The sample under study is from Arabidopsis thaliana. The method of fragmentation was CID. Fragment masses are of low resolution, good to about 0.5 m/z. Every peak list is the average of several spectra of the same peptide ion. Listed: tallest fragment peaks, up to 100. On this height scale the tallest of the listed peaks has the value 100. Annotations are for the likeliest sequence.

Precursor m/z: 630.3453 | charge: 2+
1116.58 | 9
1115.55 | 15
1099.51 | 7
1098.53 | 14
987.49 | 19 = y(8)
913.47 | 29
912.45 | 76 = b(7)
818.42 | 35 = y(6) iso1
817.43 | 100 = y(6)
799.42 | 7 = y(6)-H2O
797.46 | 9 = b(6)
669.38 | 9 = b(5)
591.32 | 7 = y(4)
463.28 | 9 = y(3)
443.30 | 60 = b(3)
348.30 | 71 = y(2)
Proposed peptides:
1. (itraq4)-QGLPEQN(deam)GK(itraq4): 99%
Molecular formula: C48[13C]6H90N14[15N]2O18; Share of listed intensity explained: 85%; Protein match: Photosystem I reaction center subunit V, chloroplastic (PSAG, Q9S7N7); Species: Arabidopsis thaliana